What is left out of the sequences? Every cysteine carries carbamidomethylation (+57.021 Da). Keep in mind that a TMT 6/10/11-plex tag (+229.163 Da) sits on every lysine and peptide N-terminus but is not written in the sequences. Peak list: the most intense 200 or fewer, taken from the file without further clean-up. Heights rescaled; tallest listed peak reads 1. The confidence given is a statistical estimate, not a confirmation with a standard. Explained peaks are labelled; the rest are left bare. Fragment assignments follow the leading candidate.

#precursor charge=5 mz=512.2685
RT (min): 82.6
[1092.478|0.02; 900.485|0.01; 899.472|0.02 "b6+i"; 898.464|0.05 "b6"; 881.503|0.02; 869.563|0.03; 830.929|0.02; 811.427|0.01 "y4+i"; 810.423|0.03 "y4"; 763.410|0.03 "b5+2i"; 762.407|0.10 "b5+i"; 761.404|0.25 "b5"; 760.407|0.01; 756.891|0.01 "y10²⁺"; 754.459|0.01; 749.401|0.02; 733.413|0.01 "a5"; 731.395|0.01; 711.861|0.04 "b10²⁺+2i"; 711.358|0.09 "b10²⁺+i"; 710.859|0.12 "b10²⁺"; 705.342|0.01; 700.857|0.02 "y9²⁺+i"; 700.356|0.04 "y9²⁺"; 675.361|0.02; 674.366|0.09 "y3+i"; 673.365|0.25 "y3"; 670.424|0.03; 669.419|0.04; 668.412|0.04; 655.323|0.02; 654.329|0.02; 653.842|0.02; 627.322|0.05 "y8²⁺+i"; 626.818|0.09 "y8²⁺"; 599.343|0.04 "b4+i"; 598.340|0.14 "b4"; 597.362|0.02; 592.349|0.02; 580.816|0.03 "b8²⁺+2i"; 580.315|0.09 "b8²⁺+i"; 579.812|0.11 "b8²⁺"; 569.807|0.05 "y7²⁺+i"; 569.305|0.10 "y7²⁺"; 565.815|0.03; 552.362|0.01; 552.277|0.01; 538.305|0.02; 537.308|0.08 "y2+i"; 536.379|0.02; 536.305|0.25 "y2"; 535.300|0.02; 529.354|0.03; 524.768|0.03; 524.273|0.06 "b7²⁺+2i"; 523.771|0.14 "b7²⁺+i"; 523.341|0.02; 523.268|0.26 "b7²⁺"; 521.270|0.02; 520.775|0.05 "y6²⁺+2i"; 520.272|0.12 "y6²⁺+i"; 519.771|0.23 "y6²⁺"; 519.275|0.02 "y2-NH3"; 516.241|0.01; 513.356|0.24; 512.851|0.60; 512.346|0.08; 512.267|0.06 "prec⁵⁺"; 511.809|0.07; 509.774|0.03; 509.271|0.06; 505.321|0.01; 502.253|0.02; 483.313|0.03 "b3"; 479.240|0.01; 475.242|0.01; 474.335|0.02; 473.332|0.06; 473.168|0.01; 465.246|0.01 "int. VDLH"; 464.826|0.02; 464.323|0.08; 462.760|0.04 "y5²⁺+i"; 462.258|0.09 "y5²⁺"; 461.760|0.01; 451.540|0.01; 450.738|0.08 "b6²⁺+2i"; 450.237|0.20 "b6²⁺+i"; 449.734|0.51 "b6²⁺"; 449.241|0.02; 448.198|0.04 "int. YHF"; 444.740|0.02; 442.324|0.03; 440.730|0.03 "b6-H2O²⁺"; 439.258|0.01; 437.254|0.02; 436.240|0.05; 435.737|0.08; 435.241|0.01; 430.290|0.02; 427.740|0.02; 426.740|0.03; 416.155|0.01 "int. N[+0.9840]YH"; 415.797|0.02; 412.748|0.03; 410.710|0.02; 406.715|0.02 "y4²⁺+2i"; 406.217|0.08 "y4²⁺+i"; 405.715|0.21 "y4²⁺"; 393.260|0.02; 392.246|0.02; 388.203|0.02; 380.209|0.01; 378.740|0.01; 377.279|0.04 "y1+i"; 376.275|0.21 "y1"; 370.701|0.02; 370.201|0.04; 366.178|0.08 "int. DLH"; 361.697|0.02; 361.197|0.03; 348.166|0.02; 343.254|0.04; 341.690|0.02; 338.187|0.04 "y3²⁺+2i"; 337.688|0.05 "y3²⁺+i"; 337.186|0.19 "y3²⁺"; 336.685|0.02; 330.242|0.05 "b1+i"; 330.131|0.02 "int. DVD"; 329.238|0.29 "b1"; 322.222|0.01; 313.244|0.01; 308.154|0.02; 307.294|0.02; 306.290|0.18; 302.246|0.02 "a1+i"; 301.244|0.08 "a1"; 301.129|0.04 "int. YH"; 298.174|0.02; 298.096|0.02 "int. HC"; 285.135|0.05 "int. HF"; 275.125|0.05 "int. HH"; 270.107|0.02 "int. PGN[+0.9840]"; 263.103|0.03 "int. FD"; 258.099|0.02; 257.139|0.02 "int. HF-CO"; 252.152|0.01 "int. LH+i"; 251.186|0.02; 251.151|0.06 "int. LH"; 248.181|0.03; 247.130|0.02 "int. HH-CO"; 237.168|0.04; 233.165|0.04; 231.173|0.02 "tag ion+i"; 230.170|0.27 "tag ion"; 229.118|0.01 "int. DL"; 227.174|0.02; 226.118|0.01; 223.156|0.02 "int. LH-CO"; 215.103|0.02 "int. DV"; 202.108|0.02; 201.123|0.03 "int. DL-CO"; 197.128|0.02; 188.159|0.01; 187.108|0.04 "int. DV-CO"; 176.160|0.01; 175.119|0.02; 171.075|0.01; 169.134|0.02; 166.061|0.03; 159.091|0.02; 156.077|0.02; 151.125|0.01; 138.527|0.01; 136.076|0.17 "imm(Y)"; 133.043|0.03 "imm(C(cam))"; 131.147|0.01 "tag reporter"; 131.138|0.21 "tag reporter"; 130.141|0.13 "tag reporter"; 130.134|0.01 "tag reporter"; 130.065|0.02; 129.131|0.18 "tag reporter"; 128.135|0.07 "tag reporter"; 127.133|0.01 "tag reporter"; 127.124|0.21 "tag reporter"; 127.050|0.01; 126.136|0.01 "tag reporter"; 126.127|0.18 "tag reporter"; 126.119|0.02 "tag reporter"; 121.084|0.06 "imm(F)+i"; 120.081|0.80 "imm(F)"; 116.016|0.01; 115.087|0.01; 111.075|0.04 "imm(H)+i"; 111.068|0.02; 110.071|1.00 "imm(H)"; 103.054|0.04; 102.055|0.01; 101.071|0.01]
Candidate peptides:
1. VPGN[+0.9840]YHFLFDVDLHHCK [99%]
Chemical formula: C113[13C]8H175N27[15N]2O30S
Calculated mass: 2556.2989 Da
Matched intensity: 74%
Source protein: Protein HP-20 homolog (Q2KIT0)
Protein positions: 110-126
Organism: Bos taurus
Residues whose order the peaks leave open: P2-G3

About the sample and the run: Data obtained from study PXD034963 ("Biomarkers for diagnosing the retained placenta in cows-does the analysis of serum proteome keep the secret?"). This one is from Bos taurus. Conditions of this sample: material: serum; time: 12-24 h after calving; mixed groups: retained placenta and physiologic puerperium samples plus pooled internal standard. Proteolytic enzyme: trypsin. Instrument for these spectra: Q Exactive.